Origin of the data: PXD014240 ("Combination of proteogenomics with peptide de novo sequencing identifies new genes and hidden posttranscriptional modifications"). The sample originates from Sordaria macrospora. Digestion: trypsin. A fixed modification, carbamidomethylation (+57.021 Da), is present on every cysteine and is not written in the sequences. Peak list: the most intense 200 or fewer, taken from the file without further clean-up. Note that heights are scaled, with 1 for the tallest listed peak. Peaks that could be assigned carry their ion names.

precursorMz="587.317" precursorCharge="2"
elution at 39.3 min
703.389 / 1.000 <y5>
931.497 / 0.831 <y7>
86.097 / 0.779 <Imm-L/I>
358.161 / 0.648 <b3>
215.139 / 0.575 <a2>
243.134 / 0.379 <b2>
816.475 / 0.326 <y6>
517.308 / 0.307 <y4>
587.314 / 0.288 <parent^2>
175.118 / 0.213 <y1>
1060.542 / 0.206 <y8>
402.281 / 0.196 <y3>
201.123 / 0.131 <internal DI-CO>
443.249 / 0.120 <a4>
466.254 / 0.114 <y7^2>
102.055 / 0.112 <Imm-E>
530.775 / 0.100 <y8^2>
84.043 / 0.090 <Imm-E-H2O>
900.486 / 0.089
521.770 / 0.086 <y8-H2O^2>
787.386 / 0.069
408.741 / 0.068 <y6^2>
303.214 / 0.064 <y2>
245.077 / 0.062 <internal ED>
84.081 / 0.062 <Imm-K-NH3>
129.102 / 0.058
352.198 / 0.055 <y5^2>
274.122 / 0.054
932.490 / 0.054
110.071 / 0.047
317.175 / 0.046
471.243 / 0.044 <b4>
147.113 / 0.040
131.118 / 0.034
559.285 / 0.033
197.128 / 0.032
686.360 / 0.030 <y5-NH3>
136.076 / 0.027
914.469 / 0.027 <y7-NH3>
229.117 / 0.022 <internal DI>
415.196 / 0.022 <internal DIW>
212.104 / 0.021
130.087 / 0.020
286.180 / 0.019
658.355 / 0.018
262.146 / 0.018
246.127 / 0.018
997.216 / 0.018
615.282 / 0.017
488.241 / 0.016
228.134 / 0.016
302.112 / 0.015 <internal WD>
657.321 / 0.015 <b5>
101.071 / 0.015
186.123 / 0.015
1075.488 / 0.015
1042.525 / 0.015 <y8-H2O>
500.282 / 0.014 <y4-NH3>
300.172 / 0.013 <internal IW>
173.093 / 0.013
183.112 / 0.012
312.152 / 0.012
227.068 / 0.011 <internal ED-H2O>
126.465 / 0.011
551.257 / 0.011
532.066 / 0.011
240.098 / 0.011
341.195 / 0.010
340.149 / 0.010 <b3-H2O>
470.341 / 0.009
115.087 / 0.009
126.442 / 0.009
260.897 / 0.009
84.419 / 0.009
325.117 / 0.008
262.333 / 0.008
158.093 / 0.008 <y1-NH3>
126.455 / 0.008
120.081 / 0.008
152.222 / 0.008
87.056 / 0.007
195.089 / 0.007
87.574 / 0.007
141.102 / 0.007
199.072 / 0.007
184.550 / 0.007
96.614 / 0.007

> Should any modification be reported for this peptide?
No, there is none to report.

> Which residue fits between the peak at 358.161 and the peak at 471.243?
The step is 113.082; leucine or isoleucine (L/I) has residue mass 113.084 and matches it.

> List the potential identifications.
LEDIWDVKR
Match confidence: confident